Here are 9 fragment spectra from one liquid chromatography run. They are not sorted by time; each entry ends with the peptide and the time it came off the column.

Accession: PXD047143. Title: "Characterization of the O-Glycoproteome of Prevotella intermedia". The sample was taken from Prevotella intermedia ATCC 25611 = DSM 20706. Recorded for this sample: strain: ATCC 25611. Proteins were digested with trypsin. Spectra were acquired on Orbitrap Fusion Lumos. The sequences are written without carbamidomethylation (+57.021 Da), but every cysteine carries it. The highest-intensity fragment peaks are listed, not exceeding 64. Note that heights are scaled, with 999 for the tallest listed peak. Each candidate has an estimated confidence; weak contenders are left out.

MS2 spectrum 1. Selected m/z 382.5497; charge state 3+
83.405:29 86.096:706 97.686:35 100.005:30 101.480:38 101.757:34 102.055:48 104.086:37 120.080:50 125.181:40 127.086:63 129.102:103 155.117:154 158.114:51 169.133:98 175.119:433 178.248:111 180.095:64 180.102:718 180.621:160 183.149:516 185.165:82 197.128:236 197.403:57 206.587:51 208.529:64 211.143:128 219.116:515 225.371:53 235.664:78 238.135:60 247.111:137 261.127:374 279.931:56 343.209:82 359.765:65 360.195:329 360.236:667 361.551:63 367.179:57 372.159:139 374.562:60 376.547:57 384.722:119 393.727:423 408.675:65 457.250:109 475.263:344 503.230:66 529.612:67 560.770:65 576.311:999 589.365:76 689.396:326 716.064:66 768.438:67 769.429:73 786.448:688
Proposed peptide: IM(ox)VPITDGKR
ID confidence: near certain
Matched peaks: immonium L/I 86.096 | y1 175.119 | y3^2 180.621 | int. PI-28 183.149 | b2-64 197.128 | int. PI 211.143 | int. M(ox)V-28 219.116 | y4^2 238.135 | int. M(ox)V 247.111 | b2 261.127 | y3-17 343.209 | b3 360.195 | y3 360.236 | precursor-18^3 376.547 | y7-18^2 384.722 | y7^2 393.727 | b4 457.250 | y4 475.263 | y5 576.311 | y6 689.396 | y7-18 768.438 | y7 786.448
Eluted at 24.9 min

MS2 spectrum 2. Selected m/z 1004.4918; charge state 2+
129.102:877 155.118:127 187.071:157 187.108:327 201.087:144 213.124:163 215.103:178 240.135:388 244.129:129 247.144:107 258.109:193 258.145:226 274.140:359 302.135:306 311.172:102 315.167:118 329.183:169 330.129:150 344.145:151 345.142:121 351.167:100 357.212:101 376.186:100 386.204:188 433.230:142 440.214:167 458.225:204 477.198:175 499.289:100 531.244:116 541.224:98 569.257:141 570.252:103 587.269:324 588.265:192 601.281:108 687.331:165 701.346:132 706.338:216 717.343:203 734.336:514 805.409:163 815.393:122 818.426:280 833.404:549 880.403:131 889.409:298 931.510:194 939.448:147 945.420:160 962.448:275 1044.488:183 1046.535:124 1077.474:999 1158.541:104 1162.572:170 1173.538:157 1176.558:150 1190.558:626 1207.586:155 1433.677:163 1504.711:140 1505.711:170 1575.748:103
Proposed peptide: KEAEEFVEDIKDAASDVL
ID confidence: near certain
Matched peaks: int. DA 187.071 | int. DV-28 187.108 | int. EA 201.087 | int. DV 215.103 | b2-18 240.135 | int. KD 244.129 | int. FV 247.144 | int. DAA 258.109 | b2 258.145 | int. SDV 302.135 | b3-18 311.172 | int. KDA 315.167 | b3 329.183 | int. EAE 330.129 | int. VED 344.145 | int. DAAS 345.142 | int. DIK 357.212 | int. EFV 376.186 | int. KDAA 386.204 | y4 433.230 | b4-18 440.214 | b4 458.225 | int. AEEF 477.198 | b5-18 569.257 | b5 587.269 | a6 706.338 | b12^2 717.343 | b6 734.336 | a7 805.409 | b7-18 815.393 | y8 818.426 | b7 833.404 | b16-18^2 880.403 | b16^2 889.409 | y9 931.510 | b8-17 945.420 | b8 962.448 | y10 1046.535 | b9 1077.474 | b10-17 1173.538 | b10 1190.558 | b12 1433.677 | b13 1504.711 | b13 M+1 1505.711 | b14 1575.748
Eluted at 45.9 min

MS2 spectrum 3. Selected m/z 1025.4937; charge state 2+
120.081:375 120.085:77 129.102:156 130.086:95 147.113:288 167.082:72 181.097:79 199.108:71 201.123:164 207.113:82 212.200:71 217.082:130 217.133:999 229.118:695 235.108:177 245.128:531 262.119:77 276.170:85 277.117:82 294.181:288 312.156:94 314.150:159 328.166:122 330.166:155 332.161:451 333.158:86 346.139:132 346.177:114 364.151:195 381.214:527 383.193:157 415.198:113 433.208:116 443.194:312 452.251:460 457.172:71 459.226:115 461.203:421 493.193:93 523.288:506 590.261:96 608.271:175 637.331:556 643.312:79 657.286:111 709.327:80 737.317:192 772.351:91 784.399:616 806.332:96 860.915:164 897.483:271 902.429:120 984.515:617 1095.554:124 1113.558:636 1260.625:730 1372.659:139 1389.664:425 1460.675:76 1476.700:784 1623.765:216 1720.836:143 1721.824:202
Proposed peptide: IDTPFSEFESLFNAASFK
ID confidence: near certain
Matched peaks: immonium F 120.081 | y1-18 129.102 | y1-17 130.086 | y1 147.113 | int. TP-18 181.097 | int. TP 199.108 | a2 201.123 | int. FS-28 207.113 | int. DT 217.082 | int. PF-28 217.133 | b2 229.118 | int. FS 235.108 | int. PF 245.128 | int. FN 262.119 | y2-18 276.170 | int. EF 277.117 | y2 294.181 | b3-18 312.156 | int. PFS-18 314.150 | int. TPF-18 328.166 | b3 330.166 | int. PFS 332.161 | int. FNA 333.158 | int. FSE-18 346.139 | int. TPF 346.177 | int. FSE 364.151 | y3 381.214 | int. TPFS 433.208 | y4 452.251 | int. DTPF 461.203 | int. SEFE 493.193 | y5 523.288 | int. PFSEF 608.271 | y6 637.331 | b6-18 643.312 | int. PFSEFE 737.317 | b7-18 772.351 | y7 784.399 | y15^2 860.915 | y8 897.483 | y16-18^2 902.429 | y9 984.515 | y10-18 1095.554 | y10 1113.558 | y11 1260.625 | y12 1389.664 | y13 1476.700 | y14 1623.765 | y15 1720.836
Eluted at 64.1 min

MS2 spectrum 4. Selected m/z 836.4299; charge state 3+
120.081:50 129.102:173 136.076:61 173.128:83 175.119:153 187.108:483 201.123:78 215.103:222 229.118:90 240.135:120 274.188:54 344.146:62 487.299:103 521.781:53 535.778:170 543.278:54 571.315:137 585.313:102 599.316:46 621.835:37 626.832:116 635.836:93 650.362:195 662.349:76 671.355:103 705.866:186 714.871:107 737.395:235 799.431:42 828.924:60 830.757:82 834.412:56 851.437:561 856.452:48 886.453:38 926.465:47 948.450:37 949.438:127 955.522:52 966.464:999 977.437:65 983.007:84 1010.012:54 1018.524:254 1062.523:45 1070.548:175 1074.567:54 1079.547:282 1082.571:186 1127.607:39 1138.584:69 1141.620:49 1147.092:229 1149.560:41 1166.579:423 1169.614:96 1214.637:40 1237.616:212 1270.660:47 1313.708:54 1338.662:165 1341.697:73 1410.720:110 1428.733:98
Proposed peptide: DVEKALREEVTASIDNSYNVVR
ID confidence: near certain
Matched peaks: immonium Y 136.076 | int. VT-28 173.128 | y1 175.119 | a2 187.108 | int. VT 201.123 | b2 215.103 | int. VE 229.118 | y2 274.188 | b3 344.146 | y4 487.299 | b9^2 535.778 | b5 543.278 | b10^2 585.313 | b11-18^2 626.832 | b11^2 635.836 | y5 650.362 | b12-18^2 662.349 | b12^2 671.355 | b13-18^2 705.866 | b13^2 714.871 | y6 737.395 | b15^2 828.924 | precursor-17^3 830.757 | y7-17 834.412 | y7 851.437 | y16^2 926.465 | y8-18 948.450 | y8-17 949.438 | y8 966.464 | y17^2 983.007 | y18-17^2 1010.012 | y18^2 1018.524 | y9-17 1062.523 | b9 1070.548 | y9 1079.547 | y19^2 1082.571 | y20-17^2 1138.584 | a10 1141.620 | y20^2 1147.092 | y10-17 1149.560 | y10 1166.579 | b10 1169.614 | y11 1237.616 | b11 1270.660 | a12 1313.708 | y12 1338.662 | b12 1341.697 | b13-18 1410.720 | b13 1428.733
Eluted at 44.6 min

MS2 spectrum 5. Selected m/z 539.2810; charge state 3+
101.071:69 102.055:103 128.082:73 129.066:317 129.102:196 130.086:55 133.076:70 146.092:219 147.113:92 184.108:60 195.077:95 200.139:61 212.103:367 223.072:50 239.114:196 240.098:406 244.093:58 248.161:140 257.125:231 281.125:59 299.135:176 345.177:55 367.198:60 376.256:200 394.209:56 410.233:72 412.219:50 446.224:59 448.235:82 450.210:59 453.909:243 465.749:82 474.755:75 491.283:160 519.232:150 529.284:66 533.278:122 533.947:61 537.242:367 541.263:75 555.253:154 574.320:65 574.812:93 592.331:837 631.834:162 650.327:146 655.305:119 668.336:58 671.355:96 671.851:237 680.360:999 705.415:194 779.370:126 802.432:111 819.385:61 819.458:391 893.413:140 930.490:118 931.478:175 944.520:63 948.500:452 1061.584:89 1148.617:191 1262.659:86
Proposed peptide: QQPNSIENITDKTK
ID confidence: near certain
Matched peaks: a1 101.071 | immonium E 102.055 | y1-18 129.102 | y1-17 130.086 | y1 147.113 | int. PN-28 184.108 | int. PN 212.103 | b2-18 239.114 | b2-17 240.098 | int. EN 244.093 | y2 248.161 | b2 257.125 | int. PNS-18 281.125 | int. PNS 299.135 | int. TDK 345.177 | y3 376.256 | y7^2 410.233 | int. PNSI 412.219 | int. TDKT 446.224 | b4-18 450.210 | y12^3 453.909 | y8-18^2 465.749 | y8^2 474.755 | y4 491.283 | precursor-18^3 533.278 | b5-18 537.242 | int. PNSIE 541.263 | b5 555.253 | y5-18 574.320 | y10^2 574.812 | y5 592.331 | y11^2 631.834 | b6-18 650.327 | int. PNSIEN 655.305 | b6 668.336 | y12-18^2 671.355 | y12-17^2 671.851 | y12^2 680.360 | y6 705.415 | b7-18 779.370 | y7-17 802.432 | y7 819.458 | b8-18 893.413 | y8-18 930.490 | y8-17 931.478 | y8 948.500 | y9 1061.584 | y10 1148.617 | y11 1262.659
Eluted at 24.2 min

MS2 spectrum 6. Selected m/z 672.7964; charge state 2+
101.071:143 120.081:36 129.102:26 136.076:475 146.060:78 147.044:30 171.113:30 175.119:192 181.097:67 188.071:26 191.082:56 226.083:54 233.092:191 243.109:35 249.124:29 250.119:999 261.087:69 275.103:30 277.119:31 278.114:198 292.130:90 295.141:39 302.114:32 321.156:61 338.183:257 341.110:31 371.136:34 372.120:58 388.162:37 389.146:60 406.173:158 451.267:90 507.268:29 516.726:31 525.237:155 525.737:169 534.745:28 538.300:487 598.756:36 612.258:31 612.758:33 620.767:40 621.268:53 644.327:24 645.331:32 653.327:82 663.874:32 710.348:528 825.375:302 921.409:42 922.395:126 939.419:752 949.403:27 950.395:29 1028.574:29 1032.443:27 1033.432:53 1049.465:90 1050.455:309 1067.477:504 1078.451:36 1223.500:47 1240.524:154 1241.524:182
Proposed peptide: NYQNDGDSIYR
ID confidence: near certain
Matched peaks: immonium Q 101.071 | immonium Y 136.076 | y1 175.119 | int. QN 243.109 | a2 250.119 | b2-17 261.087 | b2 278.114 | int. YQ 292.130 | y2-17 321.156 | y2 338.183 | b3-18 388.162 | b3-17 389.146 | b3 406.173 | y3 451.267 | y9-18^2 525.237 | y9-18^2 M+1 525.737 | y4 538.300 | y5 653.327 | y6 710.348 | y7 825.375 | y8-18 921.409 | y8-17 922.395 | y8 939.419 | y9-18 1049.465 | y9-17 1050.455 | y9 1067.477
Eluted at 24.9 min

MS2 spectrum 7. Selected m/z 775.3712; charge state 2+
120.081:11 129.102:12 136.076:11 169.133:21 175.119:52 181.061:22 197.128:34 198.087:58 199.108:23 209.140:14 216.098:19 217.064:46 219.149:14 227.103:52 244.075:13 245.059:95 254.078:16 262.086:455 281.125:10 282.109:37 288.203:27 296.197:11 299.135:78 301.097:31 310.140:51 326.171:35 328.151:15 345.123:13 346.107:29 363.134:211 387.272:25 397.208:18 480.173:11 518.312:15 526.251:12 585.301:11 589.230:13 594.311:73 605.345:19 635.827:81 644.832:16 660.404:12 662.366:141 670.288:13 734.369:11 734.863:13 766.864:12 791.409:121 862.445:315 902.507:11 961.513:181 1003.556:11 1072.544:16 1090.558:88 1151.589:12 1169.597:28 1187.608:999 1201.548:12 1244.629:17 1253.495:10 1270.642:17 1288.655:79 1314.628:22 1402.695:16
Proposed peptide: M(ox)NTPEVAEGSMVLR
ID confidence: near certain
Matched peaks: y1 175.119 | b2-64 198.087 | int. TP 199.108 | int. NT 216.098 | int. PE 227.103 | b2-18 244.075 | b2-17 245.059 | b2 262.086 | y2 288.203 | b3-64 299.135 | int. TPE-18 310.140 | int. PEV 326.171 | int. TPE 328.151 | b3-18 345.123 | b3-17 346.107 | b3 363.134 | y3 387.272 | int. PEVA 397.208 | y4 518.312 | int. PEVAE 526.251 | y11-18^2 585.301 | b5 589.230 | y11^2 594.311 | y5 605.345 | y12-18^2 635.827 | y12^2 644.832 | y6 662.366 | b6-18 670.288 | precursor-17^2 766.864 | y7 791.409 | y8 862.445 | y9 961.513 | y10-18 1072.544 | y10 1090.558 | y11-18 1169.597 | y11 1187.608 | y12-18 1270.642 | y12 1288.655 | y13 1402.695
Eluted at 33.9 min

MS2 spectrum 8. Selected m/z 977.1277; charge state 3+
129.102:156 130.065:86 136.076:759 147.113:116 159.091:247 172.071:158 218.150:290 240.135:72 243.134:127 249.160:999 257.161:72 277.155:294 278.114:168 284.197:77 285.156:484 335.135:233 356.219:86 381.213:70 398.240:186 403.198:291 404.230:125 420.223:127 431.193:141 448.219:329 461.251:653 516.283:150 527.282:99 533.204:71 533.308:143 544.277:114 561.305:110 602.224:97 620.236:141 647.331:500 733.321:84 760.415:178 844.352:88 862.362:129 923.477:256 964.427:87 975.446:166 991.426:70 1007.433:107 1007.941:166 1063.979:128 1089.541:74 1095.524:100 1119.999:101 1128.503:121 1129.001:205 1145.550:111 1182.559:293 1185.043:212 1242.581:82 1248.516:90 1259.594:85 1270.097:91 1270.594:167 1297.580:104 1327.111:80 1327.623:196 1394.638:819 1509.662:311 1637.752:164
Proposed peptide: IYNGLIELSCEKDPDSGDYLWGWAK
ID confidence: near certain
Matched peaks: y1-18 129.102 | immonium Y 136.076 | y1 147.113 | immonium W 159.091 | int. NG 172.071 | y2 218.150 | int. IE 243.134 | a2 249.160 | b2 277.155 | int. YN 278.114 | int. GLI 284.197 | int. NGL 285.156 | int. YNG 335.135 | int. LIE 356.219 | int. NGLI 398.240 | y3 404.230 | a4 420.223 | b4-17 431.193 | b4 448.219 | y4 461.251 | int. CEKD 533.204 | a5 533.308 | b5-17 544.277 | b5 561.305 | y5 647.331 | y6 760.415 | y7 923.477 | y17^2 1007.433 | y17^2 M+1 1007.941 | y18^2 1063.979 | y9 1095.524 | y19^2 1128.503 | y19^2 M+1 1129.001 | y10 1182.559 | y20^2 1185.043 | y22^2 1270.097 | y22^2 M+1 1270.594 | y11 1297.580 | y23^2 1327.111 | y23^2 M+1 1327.623 | y12 1394.638 | y13 1509.662 | y14 1637.752
Eluted at 51.4 min

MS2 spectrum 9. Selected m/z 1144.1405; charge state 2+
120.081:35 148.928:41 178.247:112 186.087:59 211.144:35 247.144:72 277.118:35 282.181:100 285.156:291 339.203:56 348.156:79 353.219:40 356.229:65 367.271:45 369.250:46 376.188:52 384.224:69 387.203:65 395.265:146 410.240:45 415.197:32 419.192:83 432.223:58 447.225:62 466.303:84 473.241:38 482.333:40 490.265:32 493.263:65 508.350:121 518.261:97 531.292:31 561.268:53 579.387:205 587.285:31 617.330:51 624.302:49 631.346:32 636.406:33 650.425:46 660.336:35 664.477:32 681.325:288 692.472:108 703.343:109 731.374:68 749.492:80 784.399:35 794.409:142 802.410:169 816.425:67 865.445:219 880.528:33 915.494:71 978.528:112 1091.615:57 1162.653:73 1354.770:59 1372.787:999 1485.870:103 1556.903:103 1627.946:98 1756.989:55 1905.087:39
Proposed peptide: VGQVFEAAIPIAIIAIGMSSATK
ID confidence: near certain
Matched peaks: immonium F 120.081 | int. GQ 186.087 | int. IP 211.144 | int. VF 247.144 | int. FE 277.118 | int. AIP 282.181 | b3 285.156 | int. FEA 348.156 | int. AAIP 353.219 | a4 356.229 | int. AIIA 369.250 | int. VFE 376.188 | b4 384.224 | int. AIPI 395.265 | int. FEAA 419.192 | int. GQVF 432.223 | int. VFEA 447.225 | y5 493.263 | int. PIAII 508.350 | b5 531.292 | int. PIAIIA 579.387 | y6 624.302 | b6 660.336 | y7 681.325 | b7 731.374 | b8-18 784.399 | y8 794.409 | b8 802.410 | y9 865.445 | b9 915.494 | y10 978.528 | y11 1091.615 | y12 1162.653 | y14-18 1354.770 | y14 1372.787 | y15 1485.870 | y16 1556.903 | y17 1627.946 | y18 1756.989
Eluted at 66.8 min